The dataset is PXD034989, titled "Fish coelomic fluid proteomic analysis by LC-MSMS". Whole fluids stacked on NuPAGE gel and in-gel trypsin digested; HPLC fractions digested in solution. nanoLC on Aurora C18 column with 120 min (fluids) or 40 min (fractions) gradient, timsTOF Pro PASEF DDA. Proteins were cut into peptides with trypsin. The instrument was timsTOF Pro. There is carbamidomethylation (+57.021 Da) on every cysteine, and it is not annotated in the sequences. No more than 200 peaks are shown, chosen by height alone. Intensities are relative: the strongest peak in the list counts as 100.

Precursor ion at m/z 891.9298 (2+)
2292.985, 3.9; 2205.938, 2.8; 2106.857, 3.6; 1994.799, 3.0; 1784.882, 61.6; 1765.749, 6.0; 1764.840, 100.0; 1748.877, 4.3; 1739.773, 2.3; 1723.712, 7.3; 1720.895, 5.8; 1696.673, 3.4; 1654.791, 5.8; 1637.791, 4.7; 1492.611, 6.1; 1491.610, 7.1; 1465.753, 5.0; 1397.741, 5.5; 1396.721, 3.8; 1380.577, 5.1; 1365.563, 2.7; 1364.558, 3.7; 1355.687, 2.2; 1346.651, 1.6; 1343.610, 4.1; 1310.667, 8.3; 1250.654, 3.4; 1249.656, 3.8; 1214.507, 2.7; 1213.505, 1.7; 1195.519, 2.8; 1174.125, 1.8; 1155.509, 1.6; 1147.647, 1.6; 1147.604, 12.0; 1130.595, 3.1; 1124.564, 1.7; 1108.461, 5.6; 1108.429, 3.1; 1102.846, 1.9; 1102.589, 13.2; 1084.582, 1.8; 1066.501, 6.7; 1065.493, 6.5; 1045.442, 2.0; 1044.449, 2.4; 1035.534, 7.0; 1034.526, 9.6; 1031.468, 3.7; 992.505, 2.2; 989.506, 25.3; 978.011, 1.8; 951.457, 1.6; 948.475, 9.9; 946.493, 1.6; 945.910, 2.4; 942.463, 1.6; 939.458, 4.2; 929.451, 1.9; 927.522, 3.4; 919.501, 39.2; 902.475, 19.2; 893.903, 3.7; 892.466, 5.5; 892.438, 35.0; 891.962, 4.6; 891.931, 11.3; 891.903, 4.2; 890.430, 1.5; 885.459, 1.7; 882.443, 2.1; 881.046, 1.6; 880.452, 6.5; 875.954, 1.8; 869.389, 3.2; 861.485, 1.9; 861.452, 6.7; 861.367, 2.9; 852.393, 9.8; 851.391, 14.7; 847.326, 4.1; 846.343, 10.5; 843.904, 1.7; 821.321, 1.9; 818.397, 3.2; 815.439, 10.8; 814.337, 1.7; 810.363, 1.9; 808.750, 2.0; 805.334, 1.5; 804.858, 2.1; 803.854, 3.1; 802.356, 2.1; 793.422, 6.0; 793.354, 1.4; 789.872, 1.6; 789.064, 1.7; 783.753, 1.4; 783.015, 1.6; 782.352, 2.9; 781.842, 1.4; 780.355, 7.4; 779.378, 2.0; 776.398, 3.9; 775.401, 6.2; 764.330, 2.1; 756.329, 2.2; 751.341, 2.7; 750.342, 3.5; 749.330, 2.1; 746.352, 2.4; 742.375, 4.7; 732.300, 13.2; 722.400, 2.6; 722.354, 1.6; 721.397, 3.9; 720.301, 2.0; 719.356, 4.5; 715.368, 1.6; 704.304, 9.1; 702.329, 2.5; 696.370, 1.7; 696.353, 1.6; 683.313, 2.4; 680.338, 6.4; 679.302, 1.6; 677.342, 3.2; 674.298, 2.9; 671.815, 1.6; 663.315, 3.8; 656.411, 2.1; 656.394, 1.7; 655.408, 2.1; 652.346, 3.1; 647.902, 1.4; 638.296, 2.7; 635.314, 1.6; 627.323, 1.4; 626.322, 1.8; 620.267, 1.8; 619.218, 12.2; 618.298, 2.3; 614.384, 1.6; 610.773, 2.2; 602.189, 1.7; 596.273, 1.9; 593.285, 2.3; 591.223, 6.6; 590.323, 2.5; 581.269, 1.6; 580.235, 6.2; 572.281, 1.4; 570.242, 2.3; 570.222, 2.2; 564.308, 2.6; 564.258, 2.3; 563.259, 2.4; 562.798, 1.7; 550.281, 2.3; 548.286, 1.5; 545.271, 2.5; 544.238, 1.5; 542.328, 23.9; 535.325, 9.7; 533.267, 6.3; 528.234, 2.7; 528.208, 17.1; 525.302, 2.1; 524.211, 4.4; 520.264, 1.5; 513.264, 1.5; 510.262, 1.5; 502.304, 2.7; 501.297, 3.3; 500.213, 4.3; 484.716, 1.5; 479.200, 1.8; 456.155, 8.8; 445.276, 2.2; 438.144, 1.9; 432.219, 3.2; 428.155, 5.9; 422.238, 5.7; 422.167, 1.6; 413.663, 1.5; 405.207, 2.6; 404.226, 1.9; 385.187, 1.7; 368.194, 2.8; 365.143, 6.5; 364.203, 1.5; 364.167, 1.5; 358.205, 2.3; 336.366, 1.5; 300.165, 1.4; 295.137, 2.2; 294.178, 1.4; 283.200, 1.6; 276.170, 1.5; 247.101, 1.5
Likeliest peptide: QPSCYLDPTWLQFK
Confidence: very strong
Modifications: only the fixed ones; Elemental formula: C83H119N19O23S; Calculated monoisotopic mass: 1781.8447 Da; Precursor error: +0.2 ppm; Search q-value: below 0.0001; Measured neutral mass: 1781.845 Da; Stretches of unproven order: S3-C4, P8-T9, F13-K14
Annotated peaks: 276.170 = y2-H2O; 294.178 = y2; 295.137 = b3-H2O; 385.187 = internal-PTW; 404.226 = y3-H2O; 405.207 = y3-NH3; 422.238 = y3; 456.155 = b4-NH3; 500.213 = internal-DPTW; 524.211 = internal-SCYL; 535.325 = y4; 619.218 = b5-NH3; 626.322 = internal-PTWLQ; 627.323 = internal-PTWLQ M+1; 721.397 = y5; 722.400 = y5 M+1; 732.300 = b6-NH3; 749.330 = b6; 779.378 = y12^2; 846.343 = b7-H2O; 847.326 = b7-NH3; 891.931 = prec^2; 902.475 = y7-NH3; 919.501 = y7; 1034.526 = y8; 1035.534 = y8 M+1; 1044.449 = b9-H2O; 1130.595 = y9-NH3; 1147.604 = y9; 1310.667 = y10; 1343.610 = b11-H2O; 1637.791 = y13-NH3; 1654.791 = y13